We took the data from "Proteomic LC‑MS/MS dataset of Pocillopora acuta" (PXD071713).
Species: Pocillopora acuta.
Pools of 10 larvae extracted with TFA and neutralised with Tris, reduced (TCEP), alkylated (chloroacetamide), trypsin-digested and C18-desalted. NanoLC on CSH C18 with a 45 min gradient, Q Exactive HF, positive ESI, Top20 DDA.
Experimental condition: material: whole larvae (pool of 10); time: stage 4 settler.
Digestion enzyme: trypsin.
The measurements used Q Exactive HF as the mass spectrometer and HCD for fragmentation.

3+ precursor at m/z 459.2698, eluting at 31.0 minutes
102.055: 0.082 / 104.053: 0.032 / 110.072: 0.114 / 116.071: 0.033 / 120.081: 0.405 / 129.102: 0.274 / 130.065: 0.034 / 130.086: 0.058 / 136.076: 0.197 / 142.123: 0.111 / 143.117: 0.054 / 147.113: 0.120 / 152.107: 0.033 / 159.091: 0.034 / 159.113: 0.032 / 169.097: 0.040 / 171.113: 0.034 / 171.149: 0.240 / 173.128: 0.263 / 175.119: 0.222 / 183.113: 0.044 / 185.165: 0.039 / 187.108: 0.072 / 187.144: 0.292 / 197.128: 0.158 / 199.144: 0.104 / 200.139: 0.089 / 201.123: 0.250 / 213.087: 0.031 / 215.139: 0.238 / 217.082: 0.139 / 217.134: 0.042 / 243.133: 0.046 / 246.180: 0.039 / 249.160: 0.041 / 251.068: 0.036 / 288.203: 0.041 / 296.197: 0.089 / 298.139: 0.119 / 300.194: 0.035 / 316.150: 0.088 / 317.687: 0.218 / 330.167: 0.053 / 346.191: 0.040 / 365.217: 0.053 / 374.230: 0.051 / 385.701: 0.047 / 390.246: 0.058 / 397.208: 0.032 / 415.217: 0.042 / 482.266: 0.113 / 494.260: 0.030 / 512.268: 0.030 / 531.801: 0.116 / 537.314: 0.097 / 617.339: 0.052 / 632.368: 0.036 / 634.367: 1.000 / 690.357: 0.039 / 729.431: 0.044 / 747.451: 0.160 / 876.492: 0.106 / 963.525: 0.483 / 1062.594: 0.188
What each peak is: Imm-E 102.055, Imm-F 120.081, internal VS-CO 159.113, internal VS-H2O 169.097, internal VV-CO 171.149, internal TV-CO 173.128, y1 175.119, internal TV-H2O 183.113, internal VS 187.108, a2 187.144, b2-H2O 197.128, internal VV 199.144, internal TV 201.123, b2 215.139, internal SE 217.082, internal EI 243.133, b3-H2O 296.197, internal VSE-H2O 298.139, internal TVV 300.194, internal VSE 316.150, y5++ 317.687, internal SEI 330.167, y6++ 374.230, y3 390.246, internal VVSE 415.217, y8++ 482.266, y9++ 531.801, y4 537.314, y5-NH3 617.339, y5 634.367, y6 747.451, y7 876.492, y8 963.525, y9 1062.594
Peptide candidates: {"ITVVSEIPFSKR": "secure"}
Formula: C63H106N16O18; Precursor mass error: +0.3 ppm; Backbone bonds with an ion: 9 of 11; Order taken from the database: I1-T2, S10-K11